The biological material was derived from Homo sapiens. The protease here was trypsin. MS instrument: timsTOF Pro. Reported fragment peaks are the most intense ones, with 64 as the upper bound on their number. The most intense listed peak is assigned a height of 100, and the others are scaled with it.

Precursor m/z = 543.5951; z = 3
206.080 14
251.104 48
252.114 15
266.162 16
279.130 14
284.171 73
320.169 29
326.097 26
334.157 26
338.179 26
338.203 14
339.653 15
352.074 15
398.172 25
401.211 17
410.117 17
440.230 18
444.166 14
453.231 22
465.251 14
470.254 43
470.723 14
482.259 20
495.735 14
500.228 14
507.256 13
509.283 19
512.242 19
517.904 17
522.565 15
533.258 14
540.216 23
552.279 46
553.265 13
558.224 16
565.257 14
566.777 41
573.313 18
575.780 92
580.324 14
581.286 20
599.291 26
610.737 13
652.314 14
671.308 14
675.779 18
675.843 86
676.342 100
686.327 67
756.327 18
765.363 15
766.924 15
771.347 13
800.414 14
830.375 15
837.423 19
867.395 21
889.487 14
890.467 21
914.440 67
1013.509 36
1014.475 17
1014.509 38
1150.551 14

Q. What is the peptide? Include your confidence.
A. DYSLHVDISEWHK (99%)

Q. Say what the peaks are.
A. a(2) at 251.104, y(2)-H2O at 266.162, y(2) at 284.171, SLH-H2O internal at 320.169, SLH internal at 338.179, y(3)-NH3 at 453.231, y(3) at 470.254, y(8)^2+ at 507.256, SEWH internal at 540.216, y(9)-H2O^2+ at 566.777, y(9)^2+ at 575.780, y(4)-H2O at 581.286, y(4) at 599.291, y(11)^2+ at 675.843, y(11)^2+ M+1 at 676.342, y(5) at 686.327, b(7) at 830.375, y(7) at 914.440, y(8) at 1013.509, y(8) M+1 at 1014.509, y(9) at 1150.551

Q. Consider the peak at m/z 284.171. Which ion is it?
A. m/z 284.171: y(2), the last 2 residues (HK), charge 1+.

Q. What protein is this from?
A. Dihydropyrimidinase-related protein 2 (DPYSL2, Q16555), residues 134 to 146.

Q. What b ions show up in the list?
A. b7.

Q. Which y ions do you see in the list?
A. y2, y3, y4, y5, y7, y8, y9 and y11.